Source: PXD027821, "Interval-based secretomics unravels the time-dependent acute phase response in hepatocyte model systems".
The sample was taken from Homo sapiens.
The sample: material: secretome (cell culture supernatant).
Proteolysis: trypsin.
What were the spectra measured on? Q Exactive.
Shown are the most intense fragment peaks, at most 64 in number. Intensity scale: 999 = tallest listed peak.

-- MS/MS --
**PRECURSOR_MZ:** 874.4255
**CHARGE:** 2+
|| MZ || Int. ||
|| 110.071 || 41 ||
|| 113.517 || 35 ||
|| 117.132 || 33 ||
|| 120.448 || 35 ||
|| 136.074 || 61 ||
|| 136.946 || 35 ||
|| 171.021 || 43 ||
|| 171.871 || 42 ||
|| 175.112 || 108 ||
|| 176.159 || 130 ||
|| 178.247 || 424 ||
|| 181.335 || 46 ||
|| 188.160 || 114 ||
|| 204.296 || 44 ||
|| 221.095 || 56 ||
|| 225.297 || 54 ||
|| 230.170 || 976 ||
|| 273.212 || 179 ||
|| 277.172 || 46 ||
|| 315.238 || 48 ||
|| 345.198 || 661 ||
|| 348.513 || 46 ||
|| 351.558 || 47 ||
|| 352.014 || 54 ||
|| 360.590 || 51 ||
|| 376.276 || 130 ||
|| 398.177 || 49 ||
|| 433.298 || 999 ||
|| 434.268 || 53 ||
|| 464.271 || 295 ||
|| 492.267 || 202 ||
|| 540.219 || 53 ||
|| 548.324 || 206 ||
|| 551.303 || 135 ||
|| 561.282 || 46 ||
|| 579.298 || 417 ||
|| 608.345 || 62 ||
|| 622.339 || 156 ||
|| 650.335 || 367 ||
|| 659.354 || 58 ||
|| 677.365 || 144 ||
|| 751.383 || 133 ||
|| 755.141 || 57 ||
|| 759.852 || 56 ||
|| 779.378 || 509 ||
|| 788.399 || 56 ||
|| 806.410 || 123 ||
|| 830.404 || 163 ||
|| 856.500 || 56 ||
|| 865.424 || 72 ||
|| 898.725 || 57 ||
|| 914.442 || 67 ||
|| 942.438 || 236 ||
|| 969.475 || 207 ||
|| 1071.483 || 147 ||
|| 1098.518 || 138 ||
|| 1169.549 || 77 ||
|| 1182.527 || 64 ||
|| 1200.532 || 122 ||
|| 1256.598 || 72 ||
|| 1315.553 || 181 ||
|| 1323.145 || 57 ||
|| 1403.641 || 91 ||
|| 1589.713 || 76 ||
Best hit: [TMT6plex]-DFSAEYEEDGK[TMT6plex] (very high)
Mods: a TMT 6/10/11-plex tag on the N-terminus and a TMT 6/10/11-plex tag on K11 | Formula: C71[13C]8H116N14[15N]2O28 | Calculated monoisotopic mass: 1746.8354 Da | Error: +0.6 ppm | Matched intensity: 72% | Bonds covered: 10 of 10 | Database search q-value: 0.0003
Fragment assignments: 136.074 (Imm-Y) | 230.170 (cleaved tag) | 345.198 (b1) | 376.276 (y1) | 433.298 (y2) | 464.271 (a2) | 492.267 (b2) | 548.324 (y3) | 551.303 (a3) | 561.282 (b3-H2O) | 579.298 (b3) | 622.339 (a4) | 650.335 (b4) | 659.354 (y4-H2O) | 677.365 (y4) | 751.383 (a5) | 779.378 (b5) | 788.399 (y5-H2O) | 806.410 (y5) | 865.424 (p-H2O^2) | 914.442 (a6) | 942.438 (b6) | 969.475 (y6) | 1071.483 (b7) | 1098.518 (y7) | 1169.549 (y8) | 1200.532 (b8) | 1315.553 (b9)